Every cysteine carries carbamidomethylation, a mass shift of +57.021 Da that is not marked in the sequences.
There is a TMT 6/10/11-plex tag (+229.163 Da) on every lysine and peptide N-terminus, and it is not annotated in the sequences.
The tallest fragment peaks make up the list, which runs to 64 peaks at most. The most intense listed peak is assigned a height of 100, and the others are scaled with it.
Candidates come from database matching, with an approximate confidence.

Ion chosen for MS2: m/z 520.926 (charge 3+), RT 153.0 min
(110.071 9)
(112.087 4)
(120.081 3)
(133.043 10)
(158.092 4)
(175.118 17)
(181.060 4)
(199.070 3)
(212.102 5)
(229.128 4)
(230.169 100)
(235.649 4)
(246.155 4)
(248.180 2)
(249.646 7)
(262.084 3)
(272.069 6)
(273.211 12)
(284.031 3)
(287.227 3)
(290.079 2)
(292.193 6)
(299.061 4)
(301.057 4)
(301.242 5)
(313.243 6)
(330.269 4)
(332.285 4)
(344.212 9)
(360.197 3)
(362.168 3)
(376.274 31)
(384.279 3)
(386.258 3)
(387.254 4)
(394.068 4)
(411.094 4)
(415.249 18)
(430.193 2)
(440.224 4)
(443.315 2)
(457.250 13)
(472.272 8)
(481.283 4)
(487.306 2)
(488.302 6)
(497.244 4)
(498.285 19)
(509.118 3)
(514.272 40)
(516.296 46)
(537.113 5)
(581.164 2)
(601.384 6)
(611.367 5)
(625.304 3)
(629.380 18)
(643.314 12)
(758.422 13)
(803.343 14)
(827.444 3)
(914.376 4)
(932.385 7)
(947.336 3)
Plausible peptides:
1. NATIECEGPNAR - 99%
Modified residues: only the fixed ones
Molecular formula: C60[13C]4H106N19[15N]O23S
Explained intensity: 71%
Bonds covered: 11 of 11
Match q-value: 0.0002
From protein: Phospholipid-transporting ATPase (CHLRE_12g536000v5, A0A2K3D560)
Residues: 206-217
Species: Chlamydomonas reinhardtii
Order not fixed by the main ion series: none
Assigned peaks: 230.169 [cleaved tag], 516.296 [b(3)], 514.272 [y(5)], 498.285 [b(3)-H2O], 629.380 [b(4)], 415.249 [b(2)], 175.118 [y(1)], 803.343 [y(7)], 457.250 [y(4)], 758.422 [b(5)], 643.314 [y(6)], 133.043 [imm C(cam)], 344.212 [b(1)], 932.385 [y(8)], 488.302 [a(3)], 601.384 [a(4)], 272.069 [internal EC-H2O], 212.102 [internal PN], 611.367 [b(4)-H2O], 158.092 [y(1)-NH3], 914.376 [y(8)-H2O], 497.244 [y(5)-NH3], 440.224 [y(4)-NH3], 229.128 [y(4)^2], 387.254 [a(2)], 112.087 [imm R-NH3], 246.155 [y(2)], 625.304 [y(6)-H2O], 360.197 [y(3)], 262.084 [internal EC-CO], 290.079 [internal EC]

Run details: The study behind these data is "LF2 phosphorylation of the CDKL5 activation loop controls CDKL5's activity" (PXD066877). Sample species: Chlamydomonas reinhardtii. The sample: method: TMT 6-plex, Q Exactive Plus. The protease here was trypsin. Note that fragmentation was by HCD.